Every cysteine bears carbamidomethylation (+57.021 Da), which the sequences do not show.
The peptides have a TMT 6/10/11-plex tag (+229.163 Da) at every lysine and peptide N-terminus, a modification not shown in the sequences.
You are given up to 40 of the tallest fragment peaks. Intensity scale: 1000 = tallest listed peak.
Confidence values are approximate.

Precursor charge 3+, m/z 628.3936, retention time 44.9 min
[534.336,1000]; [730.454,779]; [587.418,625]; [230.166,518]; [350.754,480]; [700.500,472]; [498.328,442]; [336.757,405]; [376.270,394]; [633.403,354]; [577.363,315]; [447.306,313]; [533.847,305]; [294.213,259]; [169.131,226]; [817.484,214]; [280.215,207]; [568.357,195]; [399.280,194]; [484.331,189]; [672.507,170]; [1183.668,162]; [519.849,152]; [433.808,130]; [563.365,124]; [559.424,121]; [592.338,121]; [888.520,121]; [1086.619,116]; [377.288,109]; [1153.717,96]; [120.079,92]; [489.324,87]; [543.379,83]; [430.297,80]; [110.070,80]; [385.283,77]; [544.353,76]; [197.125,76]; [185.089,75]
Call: KLPPTASPVSAK
Match probability: 99%
Modified residues: only the fixed ones
Molecular formula: C78[13C]12H154N17[15N]3O22
Cleavages seen: 10 of 11
Neutral mass: 1882.159 Da
Peak assignments:
534.336	y3+
730.454	y5+
587.418	b1+
230.166	tag ion
350.754	b2++
700.500	b2+
498.328	b5++
376.270	y1+
633.403	y4+
577.363	b7++
447.306	y2+
533.847	b6++
294.213	b1++
169.131	PV-CO internal
817.484	y6+
568.357	b7-H2O++
399.280	b3++
672.507	a2+
1183.668	y10+
559.424	a1+
592.338	y10++
888.520	y7+
1086.619	y9+
1153.717	b7+
489.324	b5-H2O++
197.125	PV internal
185.089	SP internal

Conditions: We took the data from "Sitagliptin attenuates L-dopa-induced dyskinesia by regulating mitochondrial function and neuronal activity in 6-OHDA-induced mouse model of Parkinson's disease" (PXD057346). Sample from Mus musculus. The sample: run type: fraction series; material: striatum; mixed conditions: vehicle + L-dopa and sitagliptin + L-dopa; fraction: fraction 01. The protease here was trypsin. Which instrument and fragmentation? Orbitrap Exploris 240 and HCD.